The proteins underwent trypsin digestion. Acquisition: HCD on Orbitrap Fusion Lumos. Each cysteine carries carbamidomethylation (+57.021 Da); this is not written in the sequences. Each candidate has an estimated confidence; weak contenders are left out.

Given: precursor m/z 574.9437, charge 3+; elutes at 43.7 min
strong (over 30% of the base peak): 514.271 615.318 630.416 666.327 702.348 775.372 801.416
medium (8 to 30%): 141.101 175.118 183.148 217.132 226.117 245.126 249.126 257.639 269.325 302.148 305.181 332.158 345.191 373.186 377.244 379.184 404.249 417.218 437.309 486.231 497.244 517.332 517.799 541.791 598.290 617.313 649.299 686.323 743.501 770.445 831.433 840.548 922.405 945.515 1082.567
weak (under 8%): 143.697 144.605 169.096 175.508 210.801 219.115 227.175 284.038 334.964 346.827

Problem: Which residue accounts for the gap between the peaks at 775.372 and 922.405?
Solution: Between the peaks lies a gap of 147.033, matching methionine (M) with oxidation, for which the residue mass is 147.035.

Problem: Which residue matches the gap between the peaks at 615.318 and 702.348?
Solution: Gap 87.030: serine (S), residue mass 87.032.

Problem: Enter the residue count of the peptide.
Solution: 16 residues long.

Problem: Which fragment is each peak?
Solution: y1 (175.12); y3 (417.22); y4 (514.27); y4++ (257.64); y5 (615.32); y6 (702.35); y7 (801.42); b3 (302.15); b4 (373.19); b8 (775.37); b9 (922.41); y4-NH3 (497.24); y4-NH3++ (249.13); y5-NH3 (598.29); b7-H2O (686.32); a4 (345.19); PA-CO internal (141.10); PA internal (169.10); PF-CO internal (217.13); PQ internal (226.12); PF internal (245.13); PFS internal (332.16); PFSAM[Oxidation]V internal (649.30)

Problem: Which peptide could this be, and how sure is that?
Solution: FGPAPFSAM[Oxidation]VSTPQNR
Confidence: highly likely
Alternatives: FGPAPFSSMVSTPQNR - less likely

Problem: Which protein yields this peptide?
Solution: Chitinase-like protein 3 (Chil3, O35744), residues 101 to 116.